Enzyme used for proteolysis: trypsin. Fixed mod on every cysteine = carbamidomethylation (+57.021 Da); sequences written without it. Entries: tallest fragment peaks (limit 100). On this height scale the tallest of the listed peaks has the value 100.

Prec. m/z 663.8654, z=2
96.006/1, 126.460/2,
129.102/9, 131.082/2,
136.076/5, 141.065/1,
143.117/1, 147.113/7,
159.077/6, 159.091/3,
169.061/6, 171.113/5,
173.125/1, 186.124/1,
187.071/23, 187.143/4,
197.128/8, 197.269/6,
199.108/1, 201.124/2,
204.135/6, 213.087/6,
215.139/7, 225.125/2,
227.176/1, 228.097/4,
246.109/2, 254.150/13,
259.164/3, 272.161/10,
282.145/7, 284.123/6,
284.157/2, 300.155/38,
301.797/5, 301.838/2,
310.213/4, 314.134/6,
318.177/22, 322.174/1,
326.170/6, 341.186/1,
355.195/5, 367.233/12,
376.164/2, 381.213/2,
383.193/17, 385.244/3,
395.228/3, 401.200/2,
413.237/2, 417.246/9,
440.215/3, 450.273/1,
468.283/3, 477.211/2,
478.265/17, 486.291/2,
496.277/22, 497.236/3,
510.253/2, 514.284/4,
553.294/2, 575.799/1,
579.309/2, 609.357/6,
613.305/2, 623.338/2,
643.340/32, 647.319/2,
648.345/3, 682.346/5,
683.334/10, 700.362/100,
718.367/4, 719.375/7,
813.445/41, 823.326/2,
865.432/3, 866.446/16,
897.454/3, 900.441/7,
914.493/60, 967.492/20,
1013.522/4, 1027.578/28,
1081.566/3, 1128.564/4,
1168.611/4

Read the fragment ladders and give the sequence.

The precursor at m/z 663.8654, charge 2+, has a neutral mass of 1325.716 Da.

Here is the y series, read from the C-terminus and starting from water plus a proton (19.018):
y1 147.113: +128.095 = K
y2 204.135: +57.022 = G
y3 318.177: +114.042 = N
y4 417.246: +99.069 = V
y6 643.340: +226.094 = tentatively E + P, order unknown
y7 700.362: +57.022 = G
y8 813.445: +113.083 = L/I
y9 914.493: +101.048 = T
y10 1027.578: +113.085 = L/I
The whole peptide (MH+) lies 299.15 above the last y ion, matching tentatively L/I + W, order unknown

Beginning at a proton (1.007), read the b ions from the N-terminus:
b? 187.071: +186.064 = tentatively W, or A + D, or E + G, order unknown
b? 300.155: +113.084 = L/I
b? 413.237: +113.082 = L/I
b? 514.284: +101.047 = T

These steps get as far as {186.064}LLTLG{226.094}VNGK, leaving the gaps open. L = Leu or Ile.

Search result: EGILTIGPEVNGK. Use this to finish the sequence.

- EG: calculated 186.064, observed 186.064
- PE: calculated 226.095, observed 226.094
Calculated mass 1325.719 Da; observed 1325.716 Da.

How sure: 99%
Peaks accounted for: 147.11 is y1, 204.14 is y2, 318.18 is y3, 417.25 is y4, 643.34 is y6, 322.17 is y6^2, 700.36 is y7, 813.45 is y8, 914.49 is y9, 1027.58 is y10, 187.07 is b2, 300.16 is b3, 413.24 is b4, 514.28 is b5, 129.10 is y1-18, 186.12 is y2-18, 682.35 is y7-18, 683.33 is y7-17, 169.06 is b2-18, 282.15 is b3-18, 395.23 is b4-18, 496.28 is b5-18, 609.36 is b6-18, 159.08 is a2, 272.16 is a3, 385.24 is a4, 486.29 is a5, 143.12 is internal-GI-28, 171.11 is internal-GI, 187.14 is internal-LT-28, 197.13 is internal-LT-18, 215.14 is internal-LT, 227.18 is internal-IL, 284.12 is internal-GPE, 326.17 is internal-PEV, 383.19 is internal-GPEV, 440.22 is internal-PEVN, 497.24 is internal-PEVNG